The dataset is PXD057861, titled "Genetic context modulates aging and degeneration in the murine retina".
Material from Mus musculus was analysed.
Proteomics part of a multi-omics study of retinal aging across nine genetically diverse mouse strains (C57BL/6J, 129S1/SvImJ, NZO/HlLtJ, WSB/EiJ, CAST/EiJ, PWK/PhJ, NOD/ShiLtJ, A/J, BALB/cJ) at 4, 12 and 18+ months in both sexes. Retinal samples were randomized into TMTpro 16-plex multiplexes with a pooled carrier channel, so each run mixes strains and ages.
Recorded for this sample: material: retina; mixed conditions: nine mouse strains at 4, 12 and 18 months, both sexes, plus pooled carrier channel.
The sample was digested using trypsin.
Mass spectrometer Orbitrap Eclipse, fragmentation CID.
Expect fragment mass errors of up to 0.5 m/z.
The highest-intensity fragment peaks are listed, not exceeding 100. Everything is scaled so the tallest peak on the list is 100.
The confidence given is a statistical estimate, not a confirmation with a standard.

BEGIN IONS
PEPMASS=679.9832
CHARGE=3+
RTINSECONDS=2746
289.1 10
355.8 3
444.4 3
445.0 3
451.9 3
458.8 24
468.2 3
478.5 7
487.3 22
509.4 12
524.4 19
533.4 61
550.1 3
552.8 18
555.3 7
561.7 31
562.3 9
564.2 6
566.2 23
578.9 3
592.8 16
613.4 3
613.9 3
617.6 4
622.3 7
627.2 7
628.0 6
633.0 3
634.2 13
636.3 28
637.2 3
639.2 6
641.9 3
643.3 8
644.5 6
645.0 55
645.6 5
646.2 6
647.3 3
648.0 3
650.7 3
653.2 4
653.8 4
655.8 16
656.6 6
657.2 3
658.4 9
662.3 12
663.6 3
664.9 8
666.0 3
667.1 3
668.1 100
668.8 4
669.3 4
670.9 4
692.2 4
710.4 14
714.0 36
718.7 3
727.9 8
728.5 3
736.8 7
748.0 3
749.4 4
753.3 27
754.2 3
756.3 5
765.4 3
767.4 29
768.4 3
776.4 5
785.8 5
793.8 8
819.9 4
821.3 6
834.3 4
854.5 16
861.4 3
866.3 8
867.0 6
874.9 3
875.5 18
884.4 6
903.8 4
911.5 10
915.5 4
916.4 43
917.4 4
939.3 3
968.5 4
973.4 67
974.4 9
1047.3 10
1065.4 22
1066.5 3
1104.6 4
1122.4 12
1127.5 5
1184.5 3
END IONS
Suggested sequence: (+304.21)-YGGGNYGPGGSGGSGGYGGR
Probability correct: 0.99
Formula: C80[13C]7H125N25[15N]2O30
Theoretical neutral mass: 2036.9261 Da
Explained intensity: 55%
Bonds covered: 13 of 19
Protein: Heterogeneous nuclear ribonucleoproteins A2/B1 (Hnrnpa2b1, O88569)
Protein positions: 331-350
Termini: one end was not made by the enzyme
Order not fixed by the main ion series: G15-Y17, G18-R20
Fragment matches: y3 289.1, y6 566.2, y7 653.2, y8 710.4, y9 767.4, y10 854.5, y11 911.5, y12 968.5, y13 1065.4, y13++ 533.4, y14 1122.4, y14++ 561.7, y15++ 643.3, b1 468.2, b4 639.2, b5 753.3, b6 916.4, b6++ 458.8, b7 973.4, b7++ 487.3, b9 1127.5, b10 1184.5, b10++ 592.8, b17++ 875.5, y9-H2O 749.4, y13-H2O++ 524.4, y14-H2O++ 552.8, y15-H2O++ 634.2, b12-H2O++ 655.8, b17-H2O++ 866.3, b11++ or y7-NH3 636.3, b5 iso1 754.2, y9 iso1 768.4, b6 iso1 917.4, b7 iso1 974.4, y13 iso1 1066.5